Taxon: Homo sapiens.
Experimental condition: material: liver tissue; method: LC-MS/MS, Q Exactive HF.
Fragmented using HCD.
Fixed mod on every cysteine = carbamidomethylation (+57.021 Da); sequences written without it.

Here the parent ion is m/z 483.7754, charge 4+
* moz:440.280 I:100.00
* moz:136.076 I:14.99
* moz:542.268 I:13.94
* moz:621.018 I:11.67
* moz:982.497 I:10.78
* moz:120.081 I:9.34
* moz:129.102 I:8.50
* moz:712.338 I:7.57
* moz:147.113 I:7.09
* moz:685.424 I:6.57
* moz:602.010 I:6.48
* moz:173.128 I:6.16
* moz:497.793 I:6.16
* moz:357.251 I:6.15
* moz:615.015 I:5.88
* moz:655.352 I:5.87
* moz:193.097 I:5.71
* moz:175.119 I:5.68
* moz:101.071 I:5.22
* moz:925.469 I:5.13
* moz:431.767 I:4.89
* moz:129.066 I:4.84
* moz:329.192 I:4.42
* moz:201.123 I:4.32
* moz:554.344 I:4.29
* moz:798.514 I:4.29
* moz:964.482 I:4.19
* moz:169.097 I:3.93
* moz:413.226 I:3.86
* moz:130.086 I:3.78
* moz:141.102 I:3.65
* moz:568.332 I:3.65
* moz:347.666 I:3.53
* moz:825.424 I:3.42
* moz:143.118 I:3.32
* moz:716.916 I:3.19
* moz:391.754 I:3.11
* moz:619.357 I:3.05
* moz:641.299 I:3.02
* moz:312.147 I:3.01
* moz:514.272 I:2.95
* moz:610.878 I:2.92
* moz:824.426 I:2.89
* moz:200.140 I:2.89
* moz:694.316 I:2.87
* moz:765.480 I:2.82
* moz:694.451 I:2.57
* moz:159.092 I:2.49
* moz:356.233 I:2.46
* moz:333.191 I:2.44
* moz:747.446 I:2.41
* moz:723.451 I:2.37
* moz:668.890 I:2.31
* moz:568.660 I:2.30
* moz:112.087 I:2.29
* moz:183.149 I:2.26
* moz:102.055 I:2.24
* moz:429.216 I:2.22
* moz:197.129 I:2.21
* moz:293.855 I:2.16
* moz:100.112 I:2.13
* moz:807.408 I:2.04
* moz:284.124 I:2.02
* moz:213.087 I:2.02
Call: AGTNRPDILDPALLRPGR - very high
Backbone bonds with an ion: 12 of 17
From protein: Mitochondrial inner membrane m-AAA protease component AFG3L2 (AFG3L2, Q9Y4W6)
Location: 451-468
Taxon: Homo sapiens
Measured neutral mass: 1931.072 Da
Stretches of unproven order: N4-R5, P6-D7, L13-R15, P16-G17
Explained peaks:
a2	101.071
imm. R-NH3	112.087
b2	129.066
internal PA-CO	141.102
internal PA	169.097
y1	175.119
internal PD	213.087
internal DPA	284.124
y8^3	293.855
y3	329.192
b7-H2O^2	347.666
y6^2	356.233
y7^2	391.754
y8-NH3^2	431.767
y8^2	440.280
y9^2	497.793
y15^3	568.332
y16^3	602.010
y11^2	610.878
y17^3	621.018
b7	712.338
y13^2	716.916
y7-NH3	765.480
b8-H2O	807.408
b8	825.424